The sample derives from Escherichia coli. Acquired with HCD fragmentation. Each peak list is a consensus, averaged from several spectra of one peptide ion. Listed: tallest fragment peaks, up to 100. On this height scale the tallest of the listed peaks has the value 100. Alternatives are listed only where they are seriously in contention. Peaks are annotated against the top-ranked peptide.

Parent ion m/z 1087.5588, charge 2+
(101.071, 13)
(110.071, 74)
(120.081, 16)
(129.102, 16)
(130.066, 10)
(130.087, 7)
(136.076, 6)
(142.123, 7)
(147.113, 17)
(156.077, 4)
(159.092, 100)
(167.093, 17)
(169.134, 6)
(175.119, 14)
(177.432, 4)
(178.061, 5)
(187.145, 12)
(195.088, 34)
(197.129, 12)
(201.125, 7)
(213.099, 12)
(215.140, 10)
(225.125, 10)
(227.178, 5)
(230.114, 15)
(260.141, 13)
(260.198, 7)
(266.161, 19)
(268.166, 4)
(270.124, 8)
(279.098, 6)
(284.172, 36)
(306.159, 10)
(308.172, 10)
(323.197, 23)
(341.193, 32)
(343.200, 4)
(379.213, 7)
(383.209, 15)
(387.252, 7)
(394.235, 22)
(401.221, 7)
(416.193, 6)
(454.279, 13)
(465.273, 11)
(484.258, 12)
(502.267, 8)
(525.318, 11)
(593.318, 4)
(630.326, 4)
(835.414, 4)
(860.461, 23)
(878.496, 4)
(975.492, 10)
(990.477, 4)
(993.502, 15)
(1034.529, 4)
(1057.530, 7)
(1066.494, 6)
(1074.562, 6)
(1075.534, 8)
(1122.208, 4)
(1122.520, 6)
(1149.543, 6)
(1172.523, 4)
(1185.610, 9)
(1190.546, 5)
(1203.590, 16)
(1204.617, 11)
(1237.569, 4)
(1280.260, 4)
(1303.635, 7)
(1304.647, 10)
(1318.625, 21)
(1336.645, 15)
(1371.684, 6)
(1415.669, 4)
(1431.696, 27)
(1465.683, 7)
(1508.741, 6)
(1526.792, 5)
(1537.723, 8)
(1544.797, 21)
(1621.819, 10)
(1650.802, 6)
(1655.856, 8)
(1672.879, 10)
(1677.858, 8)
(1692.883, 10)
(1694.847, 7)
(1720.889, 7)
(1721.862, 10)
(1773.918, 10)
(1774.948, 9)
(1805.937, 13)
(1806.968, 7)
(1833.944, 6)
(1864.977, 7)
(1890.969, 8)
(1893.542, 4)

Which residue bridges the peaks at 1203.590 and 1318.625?
Spacing 115.035 -> aspartate (D), residue mass 115.027.

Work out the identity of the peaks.
101.07 Q immonium, 110.07 H immonium, 129.10 y1-H2O, 130.09 y1-NH3, 147.11 y1, 159.09 W immonium, 167.09 int GH-CO, 187.15 a2, 195.09 int GH, 197.13 b2-H2O, 215.14 b2, 227.18 int LL, 230.11 int TQ, 266.16 y2-H2O, 284.17 y2, 308.17 int LGH, 341.19 y3, 343.20 int TQL, 379.21 int ALGH, 383.21 b3-H2O, 401.22 b3, 416.19 int WTQ, 454.28 y4, 484.26 b4-H2O, 502.27 b4, 525.32 y5, 630.33 b5, 975.49 y9, 1057.53 y10-NH3, 1074.56 y10, 1185.61 y11-H2O, 1203.59 y11, 1318.63 y12, 1336.65 b11, 1431.70 y13, 1465.68 b12, 1526.79 y14-H2O, 1544.80 y14, 1655.86 y15-NH3, 1672.88 y15, 1773.92 y16, 1774.95 y16 13C, 1805.94 a16, 1806.97 a16 13C, 1833.94 b16, 1890.97 b17

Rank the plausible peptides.
LTWTQLLDEVDEALALGHK with a sodium ion in place of a proton (+21.982 Da); the site is not settled (very high)

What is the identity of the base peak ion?
Ion: W immonium. m/z: 159.092. Corresponds to the immonium ion of tryptophan.

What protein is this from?
5-methyltetrahydropteroyltriglutamate--homocysteine methyltransferase (metE, P25665), residues 138 to 156.